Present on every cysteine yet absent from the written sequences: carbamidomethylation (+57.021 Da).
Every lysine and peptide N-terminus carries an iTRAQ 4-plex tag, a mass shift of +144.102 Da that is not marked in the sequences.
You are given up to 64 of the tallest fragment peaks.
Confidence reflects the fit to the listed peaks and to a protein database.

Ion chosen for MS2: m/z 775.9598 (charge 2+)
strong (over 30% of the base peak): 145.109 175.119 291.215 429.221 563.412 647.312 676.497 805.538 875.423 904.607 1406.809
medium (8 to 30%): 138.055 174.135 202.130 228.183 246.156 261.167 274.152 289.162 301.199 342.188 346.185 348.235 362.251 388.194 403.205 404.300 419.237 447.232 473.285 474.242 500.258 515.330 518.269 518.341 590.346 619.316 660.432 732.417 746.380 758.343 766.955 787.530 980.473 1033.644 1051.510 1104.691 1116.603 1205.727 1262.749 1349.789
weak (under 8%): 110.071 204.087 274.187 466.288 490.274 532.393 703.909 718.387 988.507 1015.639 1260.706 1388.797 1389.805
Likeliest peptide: GSGTAEVELKK (secure)
Calculated mass: 1549.9041 Da; Precursor error: +0.6 ppm; Intensity explained: 67%; Bonds covered: 10 of 10; Organism: Mus musculus; Order taken from the database: none
Assigned peaks: 291.215 -> y1, 647.312 -> b6, 563.412 -> y2, 145.109 -> tag ion, 676.497 -> y3, 429.221 -> b4-H2O, 904.607 -> y5, 805.538 -> y4, 875.423 -> b8, 518.269 -> b5, 202.130 -> b1, 346.185 -> b3, 1104.691 -> y7, 746.380 -> b7, 174.135 -> a1, 447.232 -> b4, 1033.644 -> y6, 766.955 -> prec-H2O++, 500.258 -> b5-H2O, 261.167 -> a2, 289.162 -> b2, 787.530 -> y4-H2O, 619.316 -> a6, 419.237 -> a4, 1205.727 -> y8, 1349.789 -> y10, 515.330 -> ELK internal, 1262.749 -> y9, 274.187 -> y1-NH3, 1260.706 -> b10, 718.387 -> a7, 490.274 -> a5, 988.507 -> b9, 1015.639 -> y6-H2O

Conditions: The sample under study is from Mus musculus. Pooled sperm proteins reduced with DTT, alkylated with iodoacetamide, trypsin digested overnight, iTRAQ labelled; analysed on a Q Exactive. Recorded for this sample: material: sperm; itraq mix: Cmtm4 knockout and wild type. enzyme=trypsin. MS/MS acquired on Q Exactive.